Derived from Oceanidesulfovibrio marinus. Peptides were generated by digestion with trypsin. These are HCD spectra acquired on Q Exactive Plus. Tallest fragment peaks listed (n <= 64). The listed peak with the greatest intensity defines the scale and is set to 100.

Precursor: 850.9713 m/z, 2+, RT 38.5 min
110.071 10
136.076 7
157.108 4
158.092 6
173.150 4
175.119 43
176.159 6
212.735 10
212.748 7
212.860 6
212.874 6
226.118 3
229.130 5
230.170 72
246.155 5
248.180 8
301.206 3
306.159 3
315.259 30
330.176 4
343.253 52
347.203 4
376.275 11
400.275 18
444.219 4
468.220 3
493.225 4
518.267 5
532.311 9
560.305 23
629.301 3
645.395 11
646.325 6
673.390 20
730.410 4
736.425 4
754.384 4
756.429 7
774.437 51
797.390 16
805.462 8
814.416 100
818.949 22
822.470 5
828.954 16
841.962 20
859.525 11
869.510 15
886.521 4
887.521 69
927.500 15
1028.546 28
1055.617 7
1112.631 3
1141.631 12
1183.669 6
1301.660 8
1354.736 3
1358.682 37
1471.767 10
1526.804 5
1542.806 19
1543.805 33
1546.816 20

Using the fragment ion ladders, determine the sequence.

In neutral form, the 2+ precursor at m/z 850.9713 has a mass of 1699.928 Da.

Start at 19.018 (water plus a proton) and follow the y series from the C-terminus:
y1 175.119: +156.101 = R
y2 246.155: +71.036 = A
y3 347.203: +101.048 = T
y5 518.267: +171.064 = a gap that may be G + N (this step gives no order)
y ion 646.325: +128.058 = a gap that may be Q, or A + G (this step gives no order)
y ion 814.416: +168.091 = a gap that may be A + P (this step gives no order)
y ion 927.500: +113.084 = L/I
y ion 1028.546: +101.046 = T
y ion 1141.631: +113.085 = L/I
y ion 1301.660: +160.029 = C(+57.02)
y ion 1358.682: +57.022 = G
What is left from the last y ion to MH+: 342.25 = L/I with the terminal +229.16

b ladder as read from the N-terminus, with a proton (1.007) as the base:
b1 343.253: +342.246 = L/I with the terminal +229.16
b2 400.275: +57.022 = G
b3 560.305: +160.030 = C(+57.02)
b4 673.390: +113.085 = L/I
b5 774.437: +101.047 = T
b6 887.521: +113.084 = L/I
b8 1055.617: +168.096 = a gap that may be A + P (this step gives no order)
b9 1112.631: +57.014 = G
b10 1183.669: +71.038 = A
b12 1354.736: +171.067 = a gap that may be G + N (this step gives no order)
b14 1526.804: +172.068 = a gap that may be A + T, or D + G (this step gives no order)
Going from the last b ion to the whole peptide (MH+ minus water): 156.12 = R

So far the sequence reads [TMT6plex]-LGC[Carbamidomethyl]LTL[168.096 Da]GA[171.067 Da]TAR, with masses in place of the unread parts. Any L could be I.

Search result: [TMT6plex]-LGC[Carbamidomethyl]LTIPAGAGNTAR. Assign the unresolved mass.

PA accounts for the 168.096 gap (calc. 168.090).
GN accounts for the 171.067 gap (calc. 171.064).
Its calculated mass is 1699.924 Da, and the precursor gives 1699.928.

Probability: 0.99
Annotation:
ion	m/z
y1	175.119
y2	246.155
y3	347.203
y5	518.267
y7	646.325
y9	814.416
y10	927.500
y11	1028.546
y12	1141.631
y13	1301.660
y14	1358.682
b1	343.253
b2	400.275
b3	560.305
b4	673.390
b5	774.437
b6	887.521
b8	1055.617
b9	1112.631
b10	1183.669
b12	1354.736
b14	1526.804
y1-H2O	157.108
y1-NH3	158.092
y2-NH3	229.130
y3-NH3	330.176
y4-NH3	444.219
y7-NH3	629.301
y9-NH3	797.390
b5-H2O	756.429
b6-H2O	869.510
a1	315.259
a3	532.311
a4	645.395
a6	859.525
precursor-H2O++	841.962
int(PAG)	226.118
int(PAGAGN)	468.220
whole tag	230.170